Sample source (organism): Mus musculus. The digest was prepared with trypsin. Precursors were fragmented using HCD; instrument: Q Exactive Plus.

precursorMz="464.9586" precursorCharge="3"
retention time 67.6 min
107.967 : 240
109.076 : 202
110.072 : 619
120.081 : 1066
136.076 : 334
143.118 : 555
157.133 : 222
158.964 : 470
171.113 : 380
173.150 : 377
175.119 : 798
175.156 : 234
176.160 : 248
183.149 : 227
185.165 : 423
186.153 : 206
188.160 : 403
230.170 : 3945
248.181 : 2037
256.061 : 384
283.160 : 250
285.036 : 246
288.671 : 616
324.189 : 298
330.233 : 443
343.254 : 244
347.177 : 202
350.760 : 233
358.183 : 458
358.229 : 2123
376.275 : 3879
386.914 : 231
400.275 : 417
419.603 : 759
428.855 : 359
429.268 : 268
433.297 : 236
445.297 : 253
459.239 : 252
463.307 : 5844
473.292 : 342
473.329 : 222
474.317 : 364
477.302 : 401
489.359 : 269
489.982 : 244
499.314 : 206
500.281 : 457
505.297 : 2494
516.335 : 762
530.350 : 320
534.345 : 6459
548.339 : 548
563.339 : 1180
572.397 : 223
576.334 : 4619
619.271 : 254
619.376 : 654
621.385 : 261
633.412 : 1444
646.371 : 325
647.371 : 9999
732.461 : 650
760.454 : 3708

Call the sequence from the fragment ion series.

Precursor m/z = 464.9586, charge = 3+, neutral mass = 1391.854 Da.

y ions in order from the C-terminus, measured from water plus a proton (19.018):
y1 376.275: +357.257 = K(+229.16)
y2 463.307: +87.032 = S
y3 534.345: +71.038 = A
y4 633.412: +99.067 = V
Delta (MH+ - last y): 759.45 = a stretch of undetermined residues

b series, N-terminal residue first, counted from a proton (1.007):
b1 358.229: +357.222 = Q with the terminal +229.16
b2 505.297: +147.068 = F
b3 576.334: +71.037 = A
b4 647.371: +71.037 = A
b5 760.454: +113.083 = L/I

Result: [+229.1629]-QFAALVASK[+229.1629], 1391.854 Da (calculated). Telling L from I takes more than these masses.

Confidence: confident, 99%
Annotated peaks: 120.08 -> Imm-F | 143.12 -> internal-VA-CO | 171.11 -> internal-VA | 230.17 -> cleaved tag | 330.23 -> a1 | 358.23 -> b1 | 376.28 -> y1 | 445.30 -> y2-H2O | 463.31 -> y2 | 477.30 -> a2 | 505.30 -> b2 | 516.34 -> y3-H2O | 534.35 -> y3 | 548.34 -> a3 | 576.33 -> b3 | 619.38 -> a4 | 633.41 -> y4 | 647.37 -> b4 | 732.46 -> a5 | 760.45 -> b5